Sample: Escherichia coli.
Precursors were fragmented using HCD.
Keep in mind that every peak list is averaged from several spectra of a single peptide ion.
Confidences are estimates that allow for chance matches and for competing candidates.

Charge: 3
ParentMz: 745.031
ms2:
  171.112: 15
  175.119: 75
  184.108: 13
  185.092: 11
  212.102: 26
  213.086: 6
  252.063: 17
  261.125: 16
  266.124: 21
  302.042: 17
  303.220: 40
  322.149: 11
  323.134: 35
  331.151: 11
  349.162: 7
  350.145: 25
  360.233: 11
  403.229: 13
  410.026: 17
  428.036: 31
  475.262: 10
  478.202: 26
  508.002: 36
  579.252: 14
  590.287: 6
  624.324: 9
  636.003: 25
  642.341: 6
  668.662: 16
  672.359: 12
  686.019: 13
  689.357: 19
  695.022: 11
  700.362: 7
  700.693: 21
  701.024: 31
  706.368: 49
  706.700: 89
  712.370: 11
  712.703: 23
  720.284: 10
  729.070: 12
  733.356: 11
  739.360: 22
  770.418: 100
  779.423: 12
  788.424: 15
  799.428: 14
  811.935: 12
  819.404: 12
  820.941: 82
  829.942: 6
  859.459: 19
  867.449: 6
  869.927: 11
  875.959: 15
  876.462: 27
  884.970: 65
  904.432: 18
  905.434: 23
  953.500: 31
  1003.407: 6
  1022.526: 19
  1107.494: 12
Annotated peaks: 175.119 (y1+) | 212.102 (b2-H2O+) | 213.086 (b2-NH3+) | 349.162 (b3-H2O+) | 350.145 (b3-NH3+) | 403.229 (y3+) | 478.202 (b4-NH3+) | 579.252 (b5-NH3+) | 590.287 (y10-H2O++) | 668.662 (y17+++) | 672.359 (y12-H3PO4++) | 712.370 (precursor-H3PO4+++) | 712.703 (precursor-H3PO4+++ isotope) | 739.360 (precursor-NH3+++) | 770.418 (y14-H3PO4++) | 819.404 (y14++) | 820.941 (y15-H3PO4++) | 869.927 (y15++) | 884.970 (y16-H3PO4++) | 953.500 (y17-H3PO4++)
Peptide call: QTHQTPVIMLT(ph)ARGSELDR
Match confidence: moderate
Could also be: QTHQTPVIMLTARGS(ph)ELDR [very weak]
From protein: Transcriptional regulatory protein CpxR (cpxR, P0AE88) | Protein's organism: Escherichia coli